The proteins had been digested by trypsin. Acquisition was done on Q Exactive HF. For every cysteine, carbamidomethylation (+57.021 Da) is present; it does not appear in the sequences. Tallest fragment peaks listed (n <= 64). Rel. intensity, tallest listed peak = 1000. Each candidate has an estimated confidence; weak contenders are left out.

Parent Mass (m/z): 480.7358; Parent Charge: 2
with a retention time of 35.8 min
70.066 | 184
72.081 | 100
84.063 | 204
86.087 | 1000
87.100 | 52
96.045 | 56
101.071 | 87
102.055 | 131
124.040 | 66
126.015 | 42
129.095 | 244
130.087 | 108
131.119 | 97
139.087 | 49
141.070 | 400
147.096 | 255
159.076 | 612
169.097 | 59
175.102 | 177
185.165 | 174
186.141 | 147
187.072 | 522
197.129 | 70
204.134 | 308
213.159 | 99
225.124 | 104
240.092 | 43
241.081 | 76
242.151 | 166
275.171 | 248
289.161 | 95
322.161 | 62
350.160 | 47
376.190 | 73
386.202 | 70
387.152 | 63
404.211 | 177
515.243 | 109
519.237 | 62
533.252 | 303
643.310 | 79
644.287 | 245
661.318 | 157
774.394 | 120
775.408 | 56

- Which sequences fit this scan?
  GELQEEAGK
P(correct): 0.99
Next best: none

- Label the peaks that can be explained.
  y2 +GK at 204.13; y3 +A at 275.17; y4 +E at 404.21; y5 +E at 533.25; y6 +Q at 661.32; y7 +L at 774.39; b2 +GE at 187.07; y1-NH3 at 130.09; y4-H2O at 386.20; y5-H2O at 515.24; y6-H2O at 643.31; y6-NH3 at 644.29; y6-H2O++ at 322.16; a2 at 159.08; internal-LQ at 242.15; internal-QEE at 387.15; Imm-Q at 101.07; Imm-E at 102.06

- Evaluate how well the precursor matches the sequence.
  Calculated m/z 480.7353 implies an error of +1.1 ppm.